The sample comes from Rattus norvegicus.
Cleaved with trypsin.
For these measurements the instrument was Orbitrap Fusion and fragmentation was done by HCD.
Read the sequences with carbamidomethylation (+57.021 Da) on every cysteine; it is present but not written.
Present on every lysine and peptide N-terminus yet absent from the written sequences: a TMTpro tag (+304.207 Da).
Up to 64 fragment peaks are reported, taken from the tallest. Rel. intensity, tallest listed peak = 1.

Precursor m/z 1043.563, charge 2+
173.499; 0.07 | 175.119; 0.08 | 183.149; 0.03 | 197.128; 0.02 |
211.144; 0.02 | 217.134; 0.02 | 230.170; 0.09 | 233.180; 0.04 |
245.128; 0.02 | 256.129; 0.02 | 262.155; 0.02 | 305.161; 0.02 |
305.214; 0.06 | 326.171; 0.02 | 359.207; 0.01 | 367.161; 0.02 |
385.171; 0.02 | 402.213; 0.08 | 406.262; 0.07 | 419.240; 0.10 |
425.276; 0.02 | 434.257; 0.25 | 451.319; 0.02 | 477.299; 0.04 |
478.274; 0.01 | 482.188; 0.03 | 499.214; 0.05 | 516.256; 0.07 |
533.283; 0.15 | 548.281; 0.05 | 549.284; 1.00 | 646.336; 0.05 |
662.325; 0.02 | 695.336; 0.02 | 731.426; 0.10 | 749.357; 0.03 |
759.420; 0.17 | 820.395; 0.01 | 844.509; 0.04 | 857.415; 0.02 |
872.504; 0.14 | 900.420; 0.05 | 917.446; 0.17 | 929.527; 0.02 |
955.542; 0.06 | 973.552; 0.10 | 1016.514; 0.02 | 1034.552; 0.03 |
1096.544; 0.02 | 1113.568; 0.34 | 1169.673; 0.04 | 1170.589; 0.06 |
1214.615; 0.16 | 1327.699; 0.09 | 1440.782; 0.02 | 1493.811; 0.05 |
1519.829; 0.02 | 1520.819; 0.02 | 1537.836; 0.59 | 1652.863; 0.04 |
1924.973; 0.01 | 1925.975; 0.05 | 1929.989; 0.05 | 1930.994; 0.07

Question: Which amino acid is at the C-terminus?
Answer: That is arginine (R).

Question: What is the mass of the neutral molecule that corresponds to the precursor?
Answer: In daltons, 2085.111, from (m/z − 1.00728) × 2.

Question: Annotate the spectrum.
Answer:
- 175.119: y(1)
- 419.240: y(3)
- 533.283: y(4)
- 662.325: y(5)
- 749.357: y(6)
- 820.395: y(7)
- 917.446: y(8)
- 1016.514: y(9)
- 1113.568: y(10)
- 1214.615: y(11)
- 1327.699: y(12)
- 1440.782: y(13)
- 1537.836: y(14)
- 1652.863: y(15)
- 434.257: b(1)
- 549.284: b(2)
- 646.336: b(3)
- 759.420: b(4)
- 872.504: b(5)
- 973.552: b(6)
- 1169.673: b(8)
- 305.161: y(2)-NH3
- 402.213: y(3)-NH3
- 516.256: y(4)-NH3
- 900.420: y(8)-NH3
- 1096.544: y(10)-NH3
- 548.281: y(10)-H2O(2+)
- 1519.829: y(14)-H2O
- 1520.819: y(14)-NH3
- 955.542: b(6)-H2O
- 406.262: a(1)
- 731.426: a(4)
- 844.509: a(5)
- 1034.552: precursor-H2O(2+)
- 183.149: PL-CO internal
- 197.128: PV internal
- 211.144: PL internal
- 217.134: PF-CO internal
- 245.128: PF internal
- 256.129: PAS internal
- 326.171: DPL internal
- 385.171: PASE internal
- 425.276: PLLT internal
- 499.214: PASEN internal
- 305.214: cleaved tag

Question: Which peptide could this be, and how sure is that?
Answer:
  EDPLLTPVPASENPFR | 99%

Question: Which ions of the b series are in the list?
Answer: b1, b2, b3, b4, b5, b6 and b8.

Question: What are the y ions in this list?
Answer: y1, y3, y4, y5, y6, y7, y8, y9, y10, y11, y12, y13, y14 and y15.

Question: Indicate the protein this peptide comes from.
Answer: Guanine nucleotide-binding protein subunit gamma (A0A9X9ZA26), residues 47 to 62 (shared; other genes: 2).

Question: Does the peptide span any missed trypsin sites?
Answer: Missed sites: 0.